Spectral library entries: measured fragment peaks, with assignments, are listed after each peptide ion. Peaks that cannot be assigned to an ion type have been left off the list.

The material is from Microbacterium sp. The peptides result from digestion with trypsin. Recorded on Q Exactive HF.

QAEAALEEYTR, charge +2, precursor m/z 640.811
101.072 ... 19 a1
102.055 ... 35 immonium E
136.076 ... 10 immonium Y
172.108 ... 42 a2
173.093 ... 7 internal AE-28
175.119 ... 27 y1
182.093 ... 64 b2-18
183.077 ... 42 b2-17
200.103 ... 37 b2
201.087 ... 36 internal AE
259.141 ... 7 y2-17
272.125 ... 8 internal AEA
276.167 ... 12 y2
311.135 ... 24 b3-18
312.119 ... 67 b3-17
329.147 ... 20 b3
382.172 ... 19 b4-18
383.156 ... 74 b4-17
439.229 ... 24 y3
453.208 ... 12 b5-18
454.194 ... 25 b5-17
568.273 ... 42 y4
631.804 ... 12 parent-18^2+
697.316 ... 78 y5
810.400 ... 100 y6
881.438 ... 94 y7
952.475 ... 67 y8
1063.504 ... 9 y9-18
1081.517 ... 79 y9
1152.556 ... 15 y10
ID confidence: secure, 99%

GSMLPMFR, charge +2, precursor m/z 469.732
70.066 ... 19 immonium P
86.097 ... 29 immonium L/I
104.053 ... 100 immonium M
117.066 ... 2 a2
120.081 ... 17 immonium F
127.050 ... 2 b2-18
145.061 ... 5 b2
175.119 ... 16 y1
201.105 ... 3 internal PM-28
229.100 ... 3 internal PM
248.107 ... 2 a3
258.091 ... 35 b3-18
276.100 ... 13 b3
305.159 ... 3 y2-17
322.187 ... 2 y2
453.228 ... 2 y3
533.253 ... 6 y4-17
550.280 ... 93 y4
663.362 ... 12 y5
794.404 ... 2 y6
ID confidence: secure, 99%

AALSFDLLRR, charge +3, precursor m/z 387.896
86.097 ... 100 immonium L/I
112.087 ... 11 immonium R-17
115.087 ... 91 a2
120.081 ... 31 immonium F
143.082 ... 43 b2
157.134 ... 17 internal AL-28
173.129 ... 15 internal LS-28
175.119 ... 43 y1
185.128 ... 7 internal AL
201.124 ... 11 internal LS
207.113 ... 22 internal SF-28
235.108 ... 4 internal SF
263.103 ... 2 internal FD
279.197 ... 7 y4^2+
350.134 ... 8 internal SFD
427.279 ... 4 y3-17
453.766 ... 4 y7^2+
510.305 ... 8 y8^2+
540.363 ... 7 y4-17
655.391 ... 9 y5-17
802.454 ... 4 y6-17
889.497 ... 8 y7-17
ID confidence: secure, 99%